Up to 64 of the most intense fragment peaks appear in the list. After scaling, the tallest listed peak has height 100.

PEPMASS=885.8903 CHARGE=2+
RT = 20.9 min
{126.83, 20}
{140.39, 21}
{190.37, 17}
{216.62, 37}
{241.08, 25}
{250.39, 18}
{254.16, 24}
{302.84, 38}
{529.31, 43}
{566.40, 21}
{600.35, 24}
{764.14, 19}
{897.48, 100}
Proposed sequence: EEQDEQDPEAAPERK
Probability: 60%
Other candidates: none close
Observed mass: 1769.766 Da
Fragment assignments:
  241.08 b2-H2O+
  529.31 y4+
  600.35 y5+
  897.48 y8+

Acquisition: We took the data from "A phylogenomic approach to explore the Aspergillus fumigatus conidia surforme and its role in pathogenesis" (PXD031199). Trypsin shaving of 1e9 conidia for 5 min at 37 C, filtered, acidified, dried; nanoLC (C18, 90 min gradient) on Q Exactive HF, Top15 DDA, positive mode. Digestion protease: trypsin. The spectra were recorded on Q Exactive HF.